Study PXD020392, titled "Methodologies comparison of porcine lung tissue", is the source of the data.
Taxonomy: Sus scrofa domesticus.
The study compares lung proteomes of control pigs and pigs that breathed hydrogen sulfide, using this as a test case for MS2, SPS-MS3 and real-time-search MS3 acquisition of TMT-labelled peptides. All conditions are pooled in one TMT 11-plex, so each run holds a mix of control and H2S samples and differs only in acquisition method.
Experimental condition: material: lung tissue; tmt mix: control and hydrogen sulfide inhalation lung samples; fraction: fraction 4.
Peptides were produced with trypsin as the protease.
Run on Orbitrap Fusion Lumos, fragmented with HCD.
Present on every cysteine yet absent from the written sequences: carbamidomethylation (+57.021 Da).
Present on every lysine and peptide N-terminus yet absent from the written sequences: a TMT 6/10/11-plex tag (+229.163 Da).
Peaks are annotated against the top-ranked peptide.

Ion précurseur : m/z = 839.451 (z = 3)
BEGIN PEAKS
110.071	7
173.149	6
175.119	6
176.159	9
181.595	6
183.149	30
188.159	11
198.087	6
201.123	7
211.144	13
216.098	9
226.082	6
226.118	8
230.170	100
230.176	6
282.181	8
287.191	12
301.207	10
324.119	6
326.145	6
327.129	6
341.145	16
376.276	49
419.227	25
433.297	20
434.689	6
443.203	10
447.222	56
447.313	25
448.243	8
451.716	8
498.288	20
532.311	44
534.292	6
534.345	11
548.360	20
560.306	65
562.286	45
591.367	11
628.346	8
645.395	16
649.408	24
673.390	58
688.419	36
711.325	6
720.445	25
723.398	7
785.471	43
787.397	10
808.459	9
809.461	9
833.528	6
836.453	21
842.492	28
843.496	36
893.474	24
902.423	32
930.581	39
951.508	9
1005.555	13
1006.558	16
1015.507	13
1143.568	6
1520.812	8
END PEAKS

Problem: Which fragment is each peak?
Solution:
y1: 376.276
y2: 447.313
y3: 548.360
y4: 649.408
y5: 720.445
y6: 833.528
y7: 930.581
b1: 301.207
b2: 448.243
b3: 562.286
b5: 787.397
b6: 902.423
b7: 1015.507
b8: 1143.568
b3-CH4SO: 498.288
b5-CH4SO: 723.398
b7-CH4SO: 951.508
a3: 534.292
internal-PIA: 282.181
internal-PQD: 341.145
whole tag: 230.170

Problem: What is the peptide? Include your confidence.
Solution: AM(ox)NPQDLQNTEVPIATTAK, 99%
Likely also present: GCLLYGPPGTGK [z=2] - y2 433.297, b2 447.222, y3 534.345, b3 560.306, y4 591.367, b4 673.390, y5 688.419, y6 785.471, b5 836.453, y7 842.492, b6 893.474, y8 1005.555